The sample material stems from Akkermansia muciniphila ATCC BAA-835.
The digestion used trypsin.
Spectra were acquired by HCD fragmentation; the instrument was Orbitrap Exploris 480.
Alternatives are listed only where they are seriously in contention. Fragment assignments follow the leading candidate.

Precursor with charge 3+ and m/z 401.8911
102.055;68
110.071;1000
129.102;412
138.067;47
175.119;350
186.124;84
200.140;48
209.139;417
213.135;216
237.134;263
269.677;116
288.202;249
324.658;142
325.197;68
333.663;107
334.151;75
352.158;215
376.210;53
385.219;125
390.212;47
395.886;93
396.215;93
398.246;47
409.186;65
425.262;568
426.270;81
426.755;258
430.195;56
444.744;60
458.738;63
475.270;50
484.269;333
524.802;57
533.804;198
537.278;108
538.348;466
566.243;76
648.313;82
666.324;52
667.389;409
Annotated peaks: y1 = 175.119; y2 = 288.202; y3 = 425.262; y3++ = 213.135; y4 = 538.348; y4++ = 269.677; y5 = 667.389; y6++ = 398.246; y7++ = 426.755; y8++ = 484.269; y9++ = 533.804; b2 = 237.134; b3 = 352.158; b4 = 409.186; b5 = 537.278; b6 = 666.324; b6++ = 333.663; b8++ = 458.738; y5-H2O++ = 325.197; y8-H2O++ = 475.270; y9-H2O++ = 524.802; b3-H2O = 334.151; b6-H2O = 648.313; b6-H2O++ = 324.658; a2 = 209.139; precursor-H2O+++ = 395.886; precursor-NH3+++ = 396.215; internal-GK = 186.124; internal-DGKE = 430.195; immonium E = 102.055; immonium H = 110.071
Assignment: HVDGKELHIR, almost certain, 99%
Explained intensity: 87%
Bond coverage: 9 of 9
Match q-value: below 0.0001
Precursor neutral mass: 1202.651 Da